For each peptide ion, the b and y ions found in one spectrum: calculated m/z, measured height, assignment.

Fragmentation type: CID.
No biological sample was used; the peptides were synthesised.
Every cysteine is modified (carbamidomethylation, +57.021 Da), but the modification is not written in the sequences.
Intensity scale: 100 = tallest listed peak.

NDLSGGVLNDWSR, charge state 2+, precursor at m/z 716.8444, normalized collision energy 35
230.077 ... 6.1 (b2)
262.151 ... 6.1 (y2)
343.161 ... 18.4 (b3)
395.696 ... 2.0 (y6++)
430.193 ... 10.2 (b4)
445.230 ... 4.1 (y7++)
448.230 ... 16.3 (y3)
487.215 ... 4.1 (b5)
544.236 ... 6.1 (b6)
545.767 ... 4.1 (y10++)
563.257 ... 77.5 (y4)
602.309 ... 24.5 (y11++)
643.305 ... 42.8 (b7)
659.823 ... 4.1 (y12++)
677.300 ... 32.6 (y5)
756.389 ... 12.2 (b8)
790.384 ... 100.0 (y6)
870.432 ... 42.8 (b9)
889.453 ... 10.2 (y7)
946.474 ... 14.3 (y8)
985.458 ... 12.2 (b10)
1003.496 ... 38.8 (y9)
1090.528 ... 51.0 (y10)
1171.538 ... 6.1 (b11)
1203.612 ... 6.1 (y11)
1258.570 ... 6.1 (b12)

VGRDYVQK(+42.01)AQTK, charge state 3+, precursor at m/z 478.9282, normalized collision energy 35
147.113 ... 2.0 (y1)
214.616 ... 2.0 (b4++)
248.160 ... 12.0 (y2)
296.148 ... 3.0 (b5++)
309.184 ... 16.0 (y5++)
313.198 ... 3.0 (b3)
345.682 ... 38.0 (b6++)
373.214 ... 100.0 (y6++)
376.219 ... 14.0 (y3)
409.711 ... 64.0 (b7++)
422.748 ... 10.0 (y7++)
428.225 ... 6.0 (b4)
447.256 ... 75.0 (y4)
494.764 ... 35.0 (b8++)
504.280 ... 2.0 (y8++)
530.283 ... 13.0 (b9++)
591.289 ... 40.0 (b5)
594.312 ... 16.0 (b10++)
617.362 ... 96.0 (y5)
639.844 ... 2.0 (y10++)
644.836 ... 21.0 (b11++)
668.354 ... 17.0 (y11++)
690.357 ... 52.0 (b6)
745.420 ... 82.0 (y6)
818.416 ... 8.0 (b7)
844.489 ... 1.0 (y7)

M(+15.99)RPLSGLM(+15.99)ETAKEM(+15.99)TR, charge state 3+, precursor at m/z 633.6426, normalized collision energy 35
426.716 ... 33.3 (y7++)
459.730 ... 33.3 (b8++)
552.245 ... 100.0 (y4)
601.313 ... 100.0 (b5)
680.340 ... 66.7 (y5)
751.377 ... 66.7 (y6)
771.418 ... 66.7 (b7)
798.392 ... 66.7 (y14++)

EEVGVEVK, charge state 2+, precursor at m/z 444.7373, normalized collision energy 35
147.113 ... 1.0 (y1)
246.181 ... 4.0 (y2)
259.092 ... 2.0 (b2)
315.695 ... 10.0 (y6++)
358.161 ... 2.0 (b3)
375.224 ... 100.0 (y3)
474.292 ... 3.0 (y4)
531.314 ... 27.0 (y5)
630.382 ... 8.0 (y6)
643.293 ... 1.0 (b6)

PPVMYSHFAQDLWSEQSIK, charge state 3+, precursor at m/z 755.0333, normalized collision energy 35
260.197 ... 1.0 (y2)
294.181 ... 2.0 (b3)
347.229 ... 6.0 (y3)
406.692 ... 19.0 (b7++)
425.222 ... 2.0 (b4)
439.224 ... 2.0 (y7++)
475.287 ... 6.0 (y4)
480.226 ... 23.0 (b8++)
515.744 ... 12.0 (b9++)
579.774 ... 22.0 (b10++)
588.285 ... 6.0 (b5)
604.330 ... 9.0 (y5)
617.309 ... 4.0 (y10++)
637.287 ... 100.0 (b11++)
675.317 ... 6.0 (b6)
691.362 ... 41.0 (y6)
693.829 ... 47.0 (b12++)
726.362 ... 4.0 (y12++)
786.869 ... 10.0 (b13++)
794.891 ... 7.0 (y13++)
812.376 ... 21.0 (b7)
830.385 ... 7.0 (b14++)
838.407 ... 3.0 (y14++)
877.441 ... 57.0 (y7)
894.906 ... 6.0 (b15++)
959.444 ... 22.0 (b8)
985.459 ... 6.0 (y16++)
990.525 ... 56.0 (y8)
1002.451 ... 11.0 (b17++)
1030.481 ... 6.0 (b9)
1034.994 ... 7.0 (y17++)
1058.994 ... 6.0 (b18++)
1083.520 ... 16.0 (y18++)
1105.552 ... 18.0 (y9)
1158.540 ... 2.0 (b10)
1233.611 ... 12.0 (y10)
1273.567 ... 2.0 (b11)
1304.648 ... 8.0 (y11)
1386.651 ... 2.0 (b12)
1451.717 ... 1.0 (y12)

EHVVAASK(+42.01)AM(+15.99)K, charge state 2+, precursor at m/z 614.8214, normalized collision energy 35
267.109 ... 24.0 (b2)
294.148 ... 5.0 (y2)
304.164 ... 1.0 (b6++)
347.184 ... 2.0 (y6++)
347.680 ... 24.0 (b7++)
365.185 ... 8.0 (y3)
366.177 ... 50.0 (b3)
432.732 ... 1.0 (b8++)
465.246 ... 18.0 (b4)
468.251 ... 2.0 (b9++)
481.771 ... 3.0 (y9++)
535.291 ... 11.0 (y4)
536.283 ... 24.0 (b5)
541.769 ... 10.0 (b10++)
550.300 ... 12.0 (y10++)
607.320 ... 100.0 (b6)
622.323 ... 20.0 (y5)
693.360 ... 37.0 (y6)
694.352 ... 20.0 (b7)
764.397 ... 57.0 (y7)
863.466 ... 62.0 (y8)
864.457 ... 38.0 (b8)
935.495 ... 3.0 (b9)
962.534 ... 40.0 (y9)
1082.530 ... 6.0 (b10)

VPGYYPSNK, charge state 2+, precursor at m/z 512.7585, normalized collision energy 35
197.128 ... 2.0 (b2)
417.213 ... 3.0 (b4)
445.241 ... 6.0 (y4)
463.224 ... 100.0 (y8++)
580.277 ... 3.0 (b5)
608.304 ... 7.0 (y5)
771.367 ... 2.0 (y6)
828.389 ... 13.0 (y7)
925.441 ... 3.0 (y8)

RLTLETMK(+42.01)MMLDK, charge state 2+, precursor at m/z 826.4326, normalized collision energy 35
262.140 ... 12.0 (y2)
270.192 ... 3.0 (b2)
357.711 ... 3.0 (b6++)
371.240 ... 2.0 (b3)
375.224 ... 18.0 (y3)
404.209 ... 4.0 (y6++)
423.231 ... 2.0 (b7++)
484.324 ... 6.0 (b4)
506.264 ... 26.0 (y4)
508.284 ... 24.0 (b8++)
573.804 ... 20.0 (b9++)
613.367 ... 34.0 (b5)
637.305 ... 29.0 (y5)
639.324 ... 10.0 (b10++)
641.316 ... 3.0 (y10++)
691.840 ... 6.0 (y11++)
695.866 ... 3.0 (b11++)
714.414 ... 13.0 (b6)
748.382 ... 4.0 (y12++)
753.380 ... 9.0 (b12++)
807.410 ... 22.0 (y6)
845.455 ... 23.0 (b7)
938.451 ... 10.0 (y7)
1015.560 ... 81.0 (b8)
1039.498 ... 32.0 (y8)
1146.601 ... 82.0 (b9)
1168.541 ... 8.0 (y9)
1277.641 ... 88.0 (b10)
1281.625 ... 3.0 (y10)
1382.673 ... 5.0 (y11)
1390.725 ... 74.0 (b11)
1495.757 ... 8.0 (y12)
1505.752 ... 100.0 (b12)